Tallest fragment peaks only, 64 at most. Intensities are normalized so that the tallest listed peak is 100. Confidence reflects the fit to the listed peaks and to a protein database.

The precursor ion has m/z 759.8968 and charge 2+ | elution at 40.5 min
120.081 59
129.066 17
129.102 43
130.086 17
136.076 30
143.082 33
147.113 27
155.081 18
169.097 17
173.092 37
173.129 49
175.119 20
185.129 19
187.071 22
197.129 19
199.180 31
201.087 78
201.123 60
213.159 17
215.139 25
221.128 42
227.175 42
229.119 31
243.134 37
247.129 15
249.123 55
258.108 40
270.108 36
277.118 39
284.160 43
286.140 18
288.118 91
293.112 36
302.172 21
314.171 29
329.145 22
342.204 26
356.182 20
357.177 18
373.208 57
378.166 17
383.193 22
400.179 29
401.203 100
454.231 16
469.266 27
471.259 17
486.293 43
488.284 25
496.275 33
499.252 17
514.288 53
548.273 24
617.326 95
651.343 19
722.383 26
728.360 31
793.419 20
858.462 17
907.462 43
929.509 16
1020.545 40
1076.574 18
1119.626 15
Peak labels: {"y(1)": 147.113, "y(6)": 617.326, "y(8)": 858.462, "y(9)": 929.509, "y(10)": 1076.574, "b(2)": 201.087, "b(3)": 314.171, "y(1)-H2O": 129.102, "y(1)-NH3": 130.086, "y(7)-NH3": 728.360, "y(12)-NH3^2": 651.343, "a(2)": 173.092, "imm F": 120.081}
Candidate sequences:
1. AELEFAIQPNTTGK [firm]
Modified residues: none | Formula: C67H107N17O23 | Calculated monoisotopic mass: 1517.7726 Da | Explained intensity: 23% | Bonds covered: 7 of 13 | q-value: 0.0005 | Peptide ends: one end was not made by the enzyme | Order not fixed by the main ion series: A1-E2, I7-Q8, P9-G13

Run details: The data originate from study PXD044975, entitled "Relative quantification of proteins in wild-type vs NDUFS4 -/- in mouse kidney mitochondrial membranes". Sample origin: Mus musculus. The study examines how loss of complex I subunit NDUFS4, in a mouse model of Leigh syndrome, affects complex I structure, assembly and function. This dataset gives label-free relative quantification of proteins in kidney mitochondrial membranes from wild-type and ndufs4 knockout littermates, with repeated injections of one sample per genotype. Sample conditions: material: kidney mitochondrial membranes; genotype: Ndufs4 knockout (-/-); health: Leigh syndrome model; time: age 4-5 weeks. Digestion: trypsin. Instrument used: Q Exactive HF. Fragmentation used: HCD.